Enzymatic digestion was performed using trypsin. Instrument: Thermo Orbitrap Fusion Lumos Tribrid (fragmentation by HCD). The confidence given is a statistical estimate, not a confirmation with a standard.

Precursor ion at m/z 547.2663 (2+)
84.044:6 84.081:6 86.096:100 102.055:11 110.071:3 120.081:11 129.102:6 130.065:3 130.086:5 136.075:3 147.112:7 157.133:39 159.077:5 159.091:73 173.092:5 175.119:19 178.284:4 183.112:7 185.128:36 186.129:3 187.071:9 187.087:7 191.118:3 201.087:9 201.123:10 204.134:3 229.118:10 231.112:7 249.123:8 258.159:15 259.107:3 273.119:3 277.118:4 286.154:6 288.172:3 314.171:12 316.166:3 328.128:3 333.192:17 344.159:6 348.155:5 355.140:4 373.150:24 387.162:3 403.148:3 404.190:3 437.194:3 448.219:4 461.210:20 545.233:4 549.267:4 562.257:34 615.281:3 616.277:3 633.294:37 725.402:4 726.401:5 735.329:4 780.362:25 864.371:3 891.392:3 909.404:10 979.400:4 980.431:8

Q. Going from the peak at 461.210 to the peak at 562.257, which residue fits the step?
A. Here the gap is 101.047, a match for threonine (T) with its residue mass of 101.048.

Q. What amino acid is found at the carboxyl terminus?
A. R, that is, arginine.

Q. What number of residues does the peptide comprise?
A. Number of residues: 10.

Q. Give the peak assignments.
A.
- 84.044: E-H2O immonium
- 86.096: L/I immonium
- 102.055: E immonium
- 120.081: F immonium
- 157.133: a2
- 159.077: TG internal
- 173.092: AT internal
- 175.119: y1
- 185.128: b2
- 201.087: AE internal
- 249.123: EF-CO internal
- 259.107: EF-H2O internal
- 273.119: y2-NH3
- 277.118: EF internal
- 314.171: b3
- 344.159: ATGN internal
- 348.155: AEF internal
- 387.162: y3-NH3
- 404.190: y3
- 461.210: y4
- 545.233: y5-NH3
- 562.257: y5
- 615.281: y6-H2O
- 633.294: y6
- 780.362: y7
- 891.392: y8-H2O
- 909.404: y8

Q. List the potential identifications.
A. LAEFATGNDR
How sure: 99%

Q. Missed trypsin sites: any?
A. No, none.